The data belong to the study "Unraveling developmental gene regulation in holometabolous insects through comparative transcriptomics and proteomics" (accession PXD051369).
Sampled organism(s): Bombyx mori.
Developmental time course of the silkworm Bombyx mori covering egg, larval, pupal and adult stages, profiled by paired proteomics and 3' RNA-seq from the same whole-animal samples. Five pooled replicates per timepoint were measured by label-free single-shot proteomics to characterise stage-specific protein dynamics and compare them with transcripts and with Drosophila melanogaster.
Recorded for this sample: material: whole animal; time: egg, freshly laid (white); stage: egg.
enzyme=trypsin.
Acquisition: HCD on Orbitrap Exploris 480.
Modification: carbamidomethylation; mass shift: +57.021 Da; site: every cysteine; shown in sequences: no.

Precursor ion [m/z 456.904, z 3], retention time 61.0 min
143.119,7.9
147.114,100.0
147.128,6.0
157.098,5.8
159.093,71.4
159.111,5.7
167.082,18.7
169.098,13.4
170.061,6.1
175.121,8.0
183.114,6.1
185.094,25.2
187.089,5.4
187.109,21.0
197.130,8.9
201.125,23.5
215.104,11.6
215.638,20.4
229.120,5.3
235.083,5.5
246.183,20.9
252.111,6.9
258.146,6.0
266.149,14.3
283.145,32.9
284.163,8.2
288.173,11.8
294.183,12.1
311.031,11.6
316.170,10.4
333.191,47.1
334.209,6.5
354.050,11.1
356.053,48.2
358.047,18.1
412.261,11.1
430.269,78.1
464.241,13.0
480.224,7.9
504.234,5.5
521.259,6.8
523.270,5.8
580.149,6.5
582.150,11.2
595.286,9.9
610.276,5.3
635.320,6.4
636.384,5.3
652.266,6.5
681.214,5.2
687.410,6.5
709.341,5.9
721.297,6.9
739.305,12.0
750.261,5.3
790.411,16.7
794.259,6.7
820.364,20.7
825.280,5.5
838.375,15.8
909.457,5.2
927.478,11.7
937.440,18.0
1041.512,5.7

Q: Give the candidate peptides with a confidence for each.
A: {"VDINHGDSVVWK": "99%"}

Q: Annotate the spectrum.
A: 147.114 y1 | 333.191 y2 | 790.411 y7 | 927.478 y8 | 464.241 y8++ | 1041.512 y9 | 521.259 y9++ | 635.320 y11++ | 215.104 b2 | 838.375 b8 | 937.440 b9 | 316.170 y2-NH3 | 909.457 y8-H2O | 820.364 b8-H2O | 187.109 a2 | 480.224 internal DINH | 159.093 immonium W

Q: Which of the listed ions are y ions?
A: y1, y2, y7, y8, y9 and y11.

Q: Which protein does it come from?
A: Egg-specific protein (693022, Q17219), residues 121 to 132.

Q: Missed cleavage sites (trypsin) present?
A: No missed sites.